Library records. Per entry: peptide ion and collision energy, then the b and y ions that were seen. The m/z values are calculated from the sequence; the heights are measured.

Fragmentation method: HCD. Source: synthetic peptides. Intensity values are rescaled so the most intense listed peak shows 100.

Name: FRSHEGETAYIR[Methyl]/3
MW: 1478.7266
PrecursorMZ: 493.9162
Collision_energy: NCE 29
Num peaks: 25
189.135 27 y1
264.638 40 b4 2+
302.219 21 y2
304.177 3 b2
319.187 7 y5 2+
329.159 61 b5 2+
357.670 64 b6 2+
391.209 2 b3
422.191 80 b7 2+
465.282 85 y3
472.715 32 b8 2+
508.233 14 b9 2+
528.268 100 b4
536.319 90 y4
588.786 2 y10 2+
589.765 4 b10 2+
637.367 97 y5
657.310 15 b5
666.836 3 y11 2+
714.332 11 b6
766.409 23 y6
823.431 65 y7
843.374 17 b7
952.473 10 y8
1015.459 2 b9

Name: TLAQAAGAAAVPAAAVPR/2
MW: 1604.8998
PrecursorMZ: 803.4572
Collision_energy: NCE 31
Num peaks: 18
175.119 5 y1
215.139 31 b2
272.172 19 y2
286.176 13 b3
371.240 4 y3
414.235 12 b4
442.277 4 y4
485.272 19 b5
556.309 5 b6
681.404 93 y7
755.405 5 b9
780.473 37 y8
851.510 69 y9
922.547 65 y10
993.584 22 y11
1050.605 100 y12
1121.643 65 y13
1192.680 37 y14

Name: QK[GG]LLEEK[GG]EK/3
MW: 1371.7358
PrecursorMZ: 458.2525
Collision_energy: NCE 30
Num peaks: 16
147.113 24 y1
276.155 34 y2
299.190 5 b4 2+
371.204 14 b2
388.693 6 y5 2+
428.232 7 b6 2+
484.288 25 b3
518.293 97 y3
597.372 10 b4
622.846 7 y8 2+
647.336 100 y4
726.414 13 b5
776.378 84 y5
855.457 10 b6
889.463 18 y6
1002.547 6 y7